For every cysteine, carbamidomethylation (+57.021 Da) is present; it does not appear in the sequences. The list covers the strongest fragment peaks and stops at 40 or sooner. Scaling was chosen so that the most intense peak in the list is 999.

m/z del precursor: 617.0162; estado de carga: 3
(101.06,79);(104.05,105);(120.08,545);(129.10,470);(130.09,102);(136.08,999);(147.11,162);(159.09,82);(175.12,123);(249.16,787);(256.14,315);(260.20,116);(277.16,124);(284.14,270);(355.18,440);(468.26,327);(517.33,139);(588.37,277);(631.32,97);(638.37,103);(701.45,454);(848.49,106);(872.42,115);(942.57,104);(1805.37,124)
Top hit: YLPWALVASM[Oxidation]LAGSLLK, probability 99%
Chemical formula: C88H141N19O22S
Calculated monoisotopic mass: 1848.0219 Da
Share of listed intensity explained: 82%
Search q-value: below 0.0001
Protein: Acyl-coenzyme A diphosphatase FITM2 (FITM2, Q8N6M3)
Species: Homo sapiens
Observed mass: 1848.027 Da
Residues whose order the peaks leave open: Y1-L2, P3-A5, L6-A8, G13-L15
Fragment assignments: 104.05: immonium M, 129.10: y1-H2O, 130.09: y1-NH3, 136.08: immonium Y, 147.11: y1, 159.09: immonium W, 249.16: a2, 256.14: internal-PW-CO, 260.20: y2, 277.16: b2, 284.14: internal-PW, 355.18: internal-PWA, 468.26: y9++, 517.33: y5, 588.37: y6, 631.32: b5, 701.45: y7, 848.49: y8

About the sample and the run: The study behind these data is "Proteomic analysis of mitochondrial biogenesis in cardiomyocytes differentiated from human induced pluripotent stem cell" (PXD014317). Species listed for the study: Homo sapiens and Mus musculus. Recorded for this sample: material: iPSC-derived cardiomyocytes; time: day 39 of differentiation; extract: mitochondria-enriched protein extract. Proteins were proteolysed with trypsin. The measurements were made on Q Exactive.